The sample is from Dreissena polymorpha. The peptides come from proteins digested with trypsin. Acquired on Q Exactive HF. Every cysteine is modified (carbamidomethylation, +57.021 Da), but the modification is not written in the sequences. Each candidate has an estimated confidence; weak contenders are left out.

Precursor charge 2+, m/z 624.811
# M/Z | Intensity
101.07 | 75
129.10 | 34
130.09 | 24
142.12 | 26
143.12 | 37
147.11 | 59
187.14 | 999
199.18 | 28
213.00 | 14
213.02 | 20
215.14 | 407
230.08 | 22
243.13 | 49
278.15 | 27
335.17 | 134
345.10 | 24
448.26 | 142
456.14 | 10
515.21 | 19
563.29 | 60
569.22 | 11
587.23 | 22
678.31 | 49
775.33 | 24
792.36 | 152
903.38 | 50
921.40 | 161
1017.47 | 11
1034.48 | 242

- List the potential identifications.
  TLLENDDLGMK
Match confidence: near certain, 99%
Also possible: none in contention

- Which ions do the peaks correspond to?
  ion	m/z
y1-H2O	129.10
y1-NH3	130.09
y1	147.11
a2	187.14
b2	215.14
int. ND	230.08
int. LE	243.13
y2	278.15
y3	335.17
int. NDD	345.10
y4	448.26
y5	563.29
y6	678.31
y7-NH3	775.33
y7	792.36
y8-H2O	903.38
y8	921.40
y9	1034.48

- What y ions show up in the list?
  y1, y2, y3, y4, y5, y6, y7, y8 and y9.

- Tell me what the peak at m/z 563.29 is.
  Peak at m/z 563.29, assigned y5: the last 5 residues (DLGMK), charge 1+.